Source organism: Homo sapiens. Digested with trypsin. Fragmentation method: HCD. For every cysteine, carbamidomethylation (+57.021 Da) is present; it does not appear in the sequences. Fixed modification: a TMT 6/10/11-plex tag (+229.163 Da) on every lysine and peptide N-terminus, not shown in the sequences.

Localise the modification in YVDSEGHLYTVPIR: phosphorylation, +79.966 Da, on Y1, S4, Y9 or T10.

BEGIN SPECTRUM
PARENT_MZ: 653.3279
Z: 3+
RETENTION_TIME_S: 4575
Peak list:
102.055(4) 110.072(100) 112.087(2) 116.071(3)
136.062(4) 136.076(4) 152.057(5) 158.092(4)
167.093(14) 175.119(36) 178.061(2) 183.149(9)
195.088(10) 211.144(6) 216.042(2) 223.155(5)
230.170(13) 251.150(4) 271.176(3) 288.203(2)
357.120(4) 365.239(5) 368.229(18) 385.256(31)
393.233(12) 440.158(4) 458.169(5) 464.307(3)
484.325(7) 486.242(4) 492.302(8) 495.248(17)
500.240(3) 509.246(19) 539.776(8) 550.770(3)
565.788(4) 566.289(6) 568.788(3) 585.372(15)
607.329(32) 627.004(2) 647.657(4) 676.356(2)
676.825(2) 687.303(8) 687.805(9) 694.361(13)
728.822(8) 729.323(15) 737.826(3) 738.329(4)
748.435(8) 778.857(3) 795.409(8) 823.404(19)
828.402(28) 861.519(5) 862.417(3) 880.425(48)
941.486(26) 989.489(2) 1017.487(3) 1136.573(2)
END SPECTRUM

Site: Y9. Peptide: YVDSEGHLY[Phospho]TVPIR. Agreement with y5 at 585.372 and b9++ at 687.303 is found for Y9 but not for T10. Checked against y6 at 828.402, b6 at 880.425 and y7 at 941.486: Y9 fits, no fit for S4. Fits Y9, not Y1: b3 at 607.329, y6 at 828.402 and b6 at 880.425.

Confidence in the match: confident
Fragment matches:
imm E	102.06
imm H	110.07
imm R-NH3	112.09
imm Y	136.08
y1-NH3	158.09
internal-GH-CO	167.09
y1	175.12
internal-PI-CO	183.15
internal-GH	195.09
internal-PI	211.14
imm Y(ph)	216.04
internal-HL-CO	223.16
cleaved tag	230.17
internal-HL	251.15
y2-NH3	271.18
y2	288.20
internal-LY[Phospho]	357.12
a1	365.24
y3-NH3	368.23
y3	385.26
b1	393.23
internal-LY[Phospho]T-H2O	440.16
internal-LY[Phospho]T	458.17
a2	464.31
y4	484.33
b2	492.30
b7-H2O++	500.24
b7++	509.25
y8++	539.78
b8++	565.79
y5	585.37
b3	607.33
prec-NH3+++	647.66
b4-H2O	676.36
b9++	687.30
b9++ isotope	687.81
b4	694.36
b10-H2O++	728.82
b10++	737.83
b10++ isotope	738.33
a5	795.41
b5	823.40
y6	828.40
b6-H2O	862.42
b6	880.43
y7	941.49
a7	989.49
b7	1017.49